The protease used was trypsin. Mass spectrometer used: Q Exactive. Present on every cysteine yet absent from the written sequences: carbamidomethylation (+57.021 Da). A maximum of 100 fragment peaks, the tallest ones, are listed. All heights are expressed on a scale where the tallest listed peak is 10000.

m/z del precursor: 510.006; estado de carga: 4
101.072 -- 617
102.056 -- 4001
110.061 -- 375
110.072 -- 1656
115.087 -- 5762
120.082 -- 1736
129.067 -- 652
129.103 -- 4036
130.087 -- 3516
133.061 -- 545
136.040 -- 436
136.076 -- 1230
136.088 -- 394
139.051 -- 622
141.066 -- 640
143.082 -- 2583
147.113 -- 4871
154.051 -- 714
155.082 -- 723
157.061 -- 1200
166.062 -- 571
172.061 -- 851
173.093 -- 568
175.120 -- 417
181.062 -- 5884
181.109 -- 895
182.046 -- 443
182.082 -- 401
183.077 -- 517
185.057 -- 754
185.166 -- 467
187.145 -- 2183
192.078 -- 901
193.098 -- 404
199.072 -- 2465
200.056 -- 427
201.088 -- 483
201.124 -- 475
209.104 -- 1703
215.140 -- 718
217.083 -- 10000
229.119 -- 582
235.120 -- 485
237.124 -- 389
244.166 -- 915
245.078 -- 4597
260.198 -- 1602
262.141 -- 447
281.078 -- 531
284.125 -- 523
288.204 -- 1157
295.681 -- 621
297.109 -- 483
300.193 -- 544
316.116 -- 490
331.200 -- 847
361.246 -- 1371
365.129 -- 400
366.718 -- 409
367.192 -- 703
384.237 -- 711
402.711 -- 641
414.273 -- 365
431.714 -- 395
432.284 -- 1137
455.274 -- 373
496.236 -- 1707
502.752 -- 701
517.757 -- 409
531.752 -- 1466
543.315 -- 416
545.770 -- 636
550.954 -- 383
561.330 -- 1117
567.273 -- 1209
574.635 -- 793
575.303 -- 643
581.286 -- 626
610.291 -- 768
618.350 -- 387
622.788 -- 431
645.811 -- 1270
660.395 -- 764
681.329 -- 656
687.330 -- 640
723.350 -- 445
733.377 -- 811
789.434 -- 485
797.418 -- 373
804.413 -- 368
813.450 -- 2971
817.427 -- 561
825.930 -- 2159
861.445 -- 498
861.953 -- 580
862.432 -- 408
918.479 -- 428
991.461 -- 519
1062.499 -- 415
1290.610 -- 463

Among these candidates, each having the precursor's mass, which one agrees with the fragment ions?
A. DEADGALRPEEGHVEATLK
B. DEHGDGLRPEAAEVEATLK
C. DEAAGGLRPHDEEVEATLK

Choice C (DEAAGGLRPHDEEVEATLK). The b and y ion matches total 10 for A, 8 for B and 16 for C.

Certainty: high, 99%
Annotated peaks:
| m/z | ion |
|---|---|
| 102.056 | imm E |
| 110.072 | imm H |
| 129.103 | y1-H2O |
| 130.087 | y1-NH3 |
| 147.113 | y1 |
| 217.083 | a2 |
| 245.078 | b2 |
| 260.198 | y2 |
| 316.116 | b3 |
| 361.246 | y3 |
| 384.237 | internal GGLR |
| 414.273 | y4-H2O |
| 432.284 | y4 |
| 502.752 | b10²⁺ |
| 543.315 | y5-H2O |
| 550.954 | y15³⁺ |
| 561.330 | y5 |
| 574.635 | y16³⁺ |
| 660.395 | y6 |
| 789.434 | y7 |
| 797.418 | y14²⁺ |
| 825.930 | y15²⁺ |
| 861.445 | y16²⁺ |
| 861.953 | y16²⁺ iso1 |
| 918.479 | y8 |